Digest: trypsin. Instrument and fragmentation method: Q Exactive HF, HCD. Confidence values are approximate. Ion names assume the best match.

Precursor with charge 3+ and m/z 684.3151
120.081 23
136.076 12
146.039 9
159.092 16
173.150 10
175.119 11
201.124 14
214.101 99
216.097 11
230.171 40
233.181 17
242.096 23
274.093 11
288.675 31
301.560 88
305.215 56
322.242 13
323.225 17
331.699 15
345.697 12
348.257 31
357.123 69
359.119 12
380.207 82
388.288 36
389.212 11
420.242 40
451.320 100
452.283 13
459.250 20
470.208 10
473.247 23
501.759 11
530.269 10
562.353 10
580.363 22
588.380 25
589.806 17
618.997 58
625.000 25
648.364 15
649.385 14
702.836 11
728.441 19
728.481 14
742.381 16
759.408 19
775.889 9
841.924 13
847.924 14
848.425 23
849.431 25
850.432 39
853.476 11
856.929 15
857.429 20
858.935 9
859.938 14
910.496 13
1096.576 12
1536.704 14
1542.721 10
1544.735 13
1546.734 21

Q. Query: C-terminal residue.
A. Residue: lysine (K).

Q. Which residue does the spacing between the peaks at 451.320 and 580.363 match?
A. The residue mass of glutamate (E) is 129.043, which matches the gap of 129.043.

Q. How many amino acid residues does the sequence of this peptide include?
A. 11 residues long.

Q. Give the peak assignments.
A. 451.320 (y1), 380.207 (b4-H3PO4++), 305.215 (intact tag), 420.242 (b1), 288.675 (b2++), 120.081 (immonium F), 473.247 (b5-H3PO4++), 580.363 (y2), 759.408 (b4-H3PO4), 159.092 (immonium W), 649.385 (y3-H3PO4), 910.496 (y6-H3PO4), 345.697 (b3++), 1096.576 (y7-H3PO4), 853.476 (y5-H3PO4), 501.759 (b6-H3PO4++), 562.353 (y2-H2O), 530.269 (b7-H3PO4++)

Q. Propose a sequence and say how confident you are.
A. (tmtpro)-DRNS(ph)WGGFS(ph)EK(tmtpro), 99%

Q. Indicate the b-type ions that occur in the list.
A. b1, b2 and b3.

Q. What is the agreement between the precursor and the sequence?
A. By calculation the m/z is 684.3142, which means an error of +1.3 ppm.

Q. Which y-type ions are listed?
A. y1 and y2.

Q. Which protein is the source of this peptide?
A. Atlastin-1 (Atl1, Q8BH66), residues 7 to 17.